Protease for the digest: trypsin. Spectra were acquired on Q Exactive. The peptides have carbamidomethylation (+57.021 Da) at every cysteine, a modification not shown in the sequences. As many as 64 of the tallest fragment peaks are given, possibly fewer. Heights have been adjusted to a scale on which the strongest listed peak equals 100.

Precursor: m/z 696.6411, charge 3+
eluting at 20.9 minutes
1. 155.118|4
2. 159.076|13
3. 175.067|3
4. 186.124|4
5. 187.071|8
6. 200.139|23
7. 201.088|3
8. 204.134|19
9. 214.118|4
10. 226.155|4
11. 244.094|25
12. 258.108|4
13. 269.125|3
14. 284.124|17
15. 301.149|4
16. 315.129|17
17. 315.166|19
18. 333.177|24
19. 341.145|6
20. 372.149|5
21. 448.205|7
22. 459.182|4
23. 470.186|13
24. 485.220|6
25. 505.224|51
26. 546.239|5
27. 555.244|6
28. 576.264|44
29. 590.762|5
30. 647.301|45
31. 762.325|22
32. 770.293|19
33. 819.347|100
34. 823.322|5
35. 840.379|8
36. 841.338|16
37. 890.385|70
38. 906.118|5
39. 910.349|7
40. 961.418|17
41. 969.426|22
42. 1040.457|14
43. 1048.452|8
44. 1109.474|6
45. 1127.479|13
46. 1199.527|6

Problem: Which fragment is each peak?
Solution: 204.134 y2 +GK; 333.177 y3 +E; 448.205 y4 +D; 505.224 y5 +G; 576.264 y6 +A; 647.301 y7 +A; 762.325 y8 +D; 819.347 y9 +G; 890.385 y10 +A; 961.418 y11 +A; 1048.452 y12 +S; 200.139 b2 +AK; 840.379 b10; 969.426 b11 +E; 485.220 b11^2; 1040.457 b12 +A; 1127.479 b13 +S; 186.124 y2-H2O; 315.166 y3-H2O; 1109.474 b13-H2O; 555.244 b13-H2O^2; 590.762 b14-H2O^2; 159.076 int. AS; 187.071 int. AD; 201.088 int. EA; 226.155 int. KP; 244.094 int. ADG; 258.108 int. GEA; 284.124 int. PAD; 301.149 int. ASAA; 315.129 int. GGEA; 341.145 int. PADG; 470.186 int. PADGE

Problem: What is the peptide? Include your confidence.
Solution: AKPADGEGGGEASAAGDAAGDEGK (very high)